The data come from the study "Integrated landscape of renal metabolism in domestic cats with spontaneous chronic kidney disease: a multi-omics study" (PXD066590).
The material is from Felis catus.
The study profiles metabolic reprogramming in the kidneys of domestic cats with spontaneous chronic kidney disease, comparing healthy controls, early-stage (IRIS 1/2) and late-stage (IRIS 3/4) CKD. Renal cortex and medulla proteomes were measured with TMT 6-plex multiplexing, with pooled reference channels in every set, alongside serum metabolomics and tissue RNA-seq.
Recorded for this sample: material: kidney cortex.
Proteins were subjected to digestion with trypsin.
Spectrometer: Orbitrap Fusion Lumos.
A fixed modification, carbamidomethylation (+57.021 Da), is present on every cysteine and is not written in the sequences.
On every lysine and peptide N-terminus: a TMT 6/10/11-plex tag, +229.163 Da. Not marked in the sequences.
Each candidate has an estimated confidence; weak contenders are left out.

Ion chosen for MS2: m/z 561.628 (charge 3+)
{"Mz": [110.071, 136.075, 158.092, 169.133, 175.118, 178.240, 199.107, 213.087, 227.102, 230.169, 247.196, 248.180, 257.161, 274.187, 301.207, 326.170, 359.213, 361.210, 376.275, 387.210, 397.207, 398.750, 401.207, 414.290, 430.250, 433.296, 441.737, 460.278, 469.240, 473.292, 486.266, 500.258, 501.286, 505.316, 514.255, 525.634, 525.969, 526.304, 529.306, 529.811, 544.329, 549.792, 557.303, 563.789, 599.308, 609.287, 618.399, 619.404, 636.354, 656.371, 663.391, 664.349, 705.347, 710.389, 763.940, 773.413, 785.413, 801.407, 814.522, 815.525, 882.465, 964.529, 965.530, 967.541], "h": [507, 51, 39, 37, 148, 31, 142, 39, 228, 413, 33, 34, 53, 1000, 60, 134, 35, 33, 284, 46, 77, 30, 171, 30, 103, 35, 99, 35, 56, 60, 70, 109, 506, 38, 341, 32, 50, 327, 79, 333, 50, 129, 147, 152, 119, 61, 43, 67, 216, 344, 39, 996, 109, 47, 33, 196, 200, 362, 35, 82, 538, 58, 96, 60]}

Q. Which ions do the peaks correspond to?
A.
* 175.118 = y1+ +R
* 274.187 = y2+ +V
* 486.266 = y4+ +PD
* 557.303 = y5+ +A
* 656.371 = y6+ +V
* 785.413 = y7+ +E
* 882.465 = y8+ +P
* 441.737 = y8++
* 359.213 = b1+ +E
* 430.250 = b2+ +A
* 501.286 = b3+ +A
* 664.349 = b4+ +Y
* 801.407 = b5+ +H
* 401.207 = b5++
* 514.255 = b7++ +PE
* 563.789 = b8++ +V
* 599.308 = b9++ +A
* 705.347 = b11++ +PD
* 158.092 = y1-NH3+
* 257.161 = y2-NH3+
* 469.240 = y4-NH3+
* 473.292 = a3+
* 636.354 = a4+
* 773.413 = a5+
* 199.107 = PE-CO internal
* 213.087 = PD internal
* 227.102 = PE internal
* 326.170 = PEV internal
* 397.207 = PEVA internal
* 609.287 = PEVAPD internal
* 110.071 = imm. H
* 136.075 = imm. Y
* 230.169 = intact tag

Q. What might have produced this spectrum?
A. EAAYHPEVAPDVR
Estimated confidence: almost certain